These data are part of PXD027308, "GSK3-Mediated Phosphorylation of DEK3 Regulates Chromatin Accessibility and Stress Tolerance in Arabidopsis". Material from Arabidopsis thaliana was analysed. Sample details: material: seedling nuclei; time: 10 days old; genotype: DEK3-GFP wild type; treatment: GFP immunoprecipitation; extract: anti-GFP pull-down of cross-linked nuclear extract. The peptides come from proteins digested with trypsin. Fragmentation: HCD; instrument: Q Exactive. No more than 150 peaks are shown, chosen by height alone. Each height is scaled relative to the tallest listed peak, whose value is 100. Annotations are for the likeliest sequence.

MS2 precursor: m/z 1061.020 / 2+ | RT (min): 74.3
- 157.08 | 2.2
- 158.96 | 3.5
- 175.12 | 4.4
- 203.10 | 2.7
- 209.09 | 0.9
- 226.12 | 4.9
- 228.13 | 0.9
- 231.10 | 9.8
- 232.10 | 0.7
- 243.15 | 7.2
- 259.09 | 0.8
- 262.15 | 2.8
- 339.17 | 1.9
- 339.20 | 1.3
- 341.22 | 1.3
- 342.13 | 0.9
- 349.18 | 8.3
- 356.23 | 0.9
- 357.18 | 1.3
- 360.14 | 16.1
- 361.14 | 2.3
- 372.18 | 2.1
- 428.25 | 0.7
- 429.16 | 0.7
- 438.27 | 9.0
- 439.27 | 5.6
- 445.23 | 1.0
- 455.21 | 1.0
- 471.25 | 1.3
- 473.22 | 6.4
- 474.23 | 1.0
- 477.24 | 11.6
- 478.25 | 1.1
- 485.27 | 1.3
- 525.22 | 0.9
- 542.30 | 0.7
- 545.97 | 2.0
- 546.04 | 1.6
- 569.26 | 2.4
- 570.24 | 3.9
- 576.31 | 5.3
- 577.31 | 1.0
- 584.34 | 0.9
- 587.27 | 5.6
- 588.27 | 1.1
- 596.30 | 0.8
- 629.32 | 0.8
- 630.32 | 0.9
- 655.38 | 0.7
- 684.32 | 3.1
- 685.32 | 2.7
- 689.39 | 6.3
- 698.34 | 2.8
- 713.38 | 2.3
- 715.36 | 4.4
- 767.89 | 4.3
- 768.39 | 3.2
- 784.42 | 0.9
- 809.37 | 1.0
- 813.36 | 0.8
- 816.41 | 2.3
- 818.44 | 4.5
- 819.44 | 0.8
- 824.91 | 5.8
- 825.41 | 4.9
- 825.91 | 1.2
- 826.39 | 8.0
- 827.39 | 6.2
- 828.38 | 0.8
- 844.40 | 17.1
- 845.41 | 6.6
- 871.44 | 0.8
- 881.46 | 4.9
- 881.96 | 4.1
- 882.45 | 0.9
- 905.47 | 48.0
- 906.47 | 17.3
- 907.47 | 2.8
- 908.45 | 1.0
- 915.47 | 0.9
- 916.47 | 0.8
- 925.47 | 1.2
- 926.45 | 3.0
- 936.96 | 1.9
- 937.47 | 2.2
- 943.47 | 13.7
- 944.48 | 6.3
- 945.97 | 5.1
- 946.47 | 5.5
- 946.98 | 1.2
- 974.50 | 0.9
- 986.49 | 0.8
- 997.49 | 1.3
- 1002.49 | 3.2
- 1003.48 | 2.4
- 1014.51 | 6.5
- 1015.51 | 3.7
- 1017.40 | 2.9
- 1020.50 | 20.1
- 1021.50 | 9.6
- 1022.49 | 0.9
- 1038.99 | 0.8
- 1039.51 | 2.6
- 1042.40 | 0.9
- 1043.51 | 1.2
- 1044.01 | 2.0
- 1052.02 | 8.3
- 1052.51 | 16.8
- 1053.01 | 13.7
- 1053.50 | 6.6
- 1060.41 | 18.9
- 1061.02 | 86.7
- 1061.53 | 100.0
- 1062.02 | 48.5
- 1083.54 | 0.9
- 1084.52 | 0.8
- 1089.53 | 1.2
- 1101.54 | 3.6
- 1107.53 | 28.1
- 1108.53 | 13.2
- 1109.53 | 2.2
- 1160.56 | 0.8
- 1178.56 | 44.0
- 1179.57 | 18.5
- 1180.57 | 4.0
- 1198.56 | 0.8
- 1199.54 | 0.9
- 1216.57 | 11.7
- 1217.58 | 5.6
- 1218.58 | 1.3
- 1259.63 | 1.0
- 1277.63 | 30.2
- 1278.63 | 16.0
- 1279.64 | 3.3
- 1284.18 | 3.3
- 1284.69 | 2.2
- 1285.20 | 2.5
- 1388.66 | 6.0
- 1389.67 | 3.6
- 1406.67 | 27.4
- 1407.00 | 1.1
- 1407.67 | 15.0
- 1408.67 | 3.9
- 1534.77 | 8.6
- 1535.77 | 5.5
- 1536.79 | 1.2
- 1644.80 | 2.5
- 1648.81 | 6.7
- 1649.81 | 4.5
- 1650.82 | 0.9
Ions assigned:
* 175.12 = y(1)
* 203.10 = a(2)
* 228.13 = internal LN
* 231.10 = b(2)
* 232.10 = b(2) 13C
* 243.15 = internal NK
* 259.09 = internal EE
* 262.15 = y(2)
* 339.17 = internal ELN-H2O
* 341.22 = internal LVQ
* 342.13 = b(3)-H2O
* 349.18 = y(3)
* 356.23 = internal LNK
* 357.18 = internal ELN
* 360.14 = b(3)
* 361.14 = b(3) 13C
* 372.18 = internal NKE
* 428.25 = internal KEVA
* 445.23 = a(4)
* 455.21 = b(4)-H2O
* 471.25 = internal NKEV
* 473.22 = b(4)
* 474.23 = b(4) 13C
* 477.24 = y(4)
* 478.25 = y(4) 13C
* 485.27 = internal ELNK
* 569.26 = b(5)-H2O
* 570.24 = b(5)-NH3
* 576.31 = y(5)
* 577.31 = y(5) 13C
* 587.27 = b(5)
* 588.27 = b(5) 13C
* 630.32 = y(12)-H2O²⁺
* 689.39 = y(6)
* 698.34 = b(6)-NH3
* 715.36 = b(6)
* 767.89 = y(14)²⁺
* 768.39 = y(14)²⁺ 13C
* 816.41 = a(7)
* 818.44 = y(7)
* 819.44 = y(7) 13C
* 824.91 = y(15)²⁺
* 825.41 = y(15)²⁺ 13C
* 825.91 = y(15)²⁺ 13C2
* 826.39 = b(7)-H2O
* 827.39 = b(7)-NH3
* 844.40 = b(7)
* 845.41 = b(7) 13C
* 881.46 = y(16)²⁺
* 881.96 = y(16)²⁺ 13C
* 882.45 = y(16)²⁺ 13C2
* 905.47 = y(8)
* 906.47 = y(8) 13C
* 907.47 = y(8) 13C2
* 925.47 = b(8)-H2O
* 926.45 = b(8)-NH3
* 936.96 = y(17)-H2O²⁺
* 937.47 = y(17)-H2O²⁺ 13C
* 943.47 = b(8)
* 944.48 = b(8) 13C
* 945.97 = y(17)²⁺
* 946.47 = y(17)²⁺ 13C
* 946.98 = y(17)²⁺ 13C2
* 997.49 = b(9)-NH3
* 1002.49 = y(9)-H2O
* 1003.48 = y(9)-NH3
* 1014.51 = b(9)
* 1015.51 = b(9) 13C
* 1020.50 = y(9)
* 1021.50 = y(9) 13C
* 1052.02 = precursor-H2O²⁺
* 1052.51 = precursor-NH3²⁺
* 1053.01 = precursor-NH3²⁺ 13C
* 1053.50 = precursor-NH3²⁺ 13C2
* 1061.02 = precursor²⁺
* 1061.53 = precursor²⁺ 13C
* 1084.52 = b(10)-NH3
* 1089.53 = y(10)-H2O
* 1101.54 = b(10)
* 1107.53 = y(10)
* 1108.53 = y(10) 13C
* 1109.53 = y(10) 13C2
* 1160.56 = y(11)-H2O
* 1178.56 = y(11)
* 1179.57 = y(11) 13C
* 1180.57 = y(11) 13C2
* 1198.56 = b(11)-H2O
* 1199.54 = b(11)-NH3
* 1216.57 = b(11)
* 1217.58 = b(11) 13C
* 1218.58 = b(11) 13C2
* 1259.63 = y(12)-H2O
* 1277.63 = y(12)
* 1278.63 = y(12) 13C
* 1279.64 = y(12) 13C2
* 1388.66 = y(13)-H2O
* 1389.67 = y(13)-H2O 13C
* 1406.67 = y(13)
* 1407.67 = y(13) 13C
* 1408.67 = y(13) 13C2
* 1534.77 = y(14)
* 1535.77 = y(14) 13C
* 1644.80 = b(15)
* 1648.81 = y(15)
* 1649.81 = y(15) 13C
* 1650.82 = y(15) 13C2
Rank 1: TEELNKEVASN[Deamidated]SELVQSSR
Confidence: high
Modified residues: deamidation on N11
Chemical formula: C86H145N25O37
Calculated mass: 2120.0233 Da
Matched intensity: 86%
Backbone bonds with an ion: 17 of 18
Source protein: Keratin, type I cytoskeletal 16 (KRT16, P08779)
Location: 312-330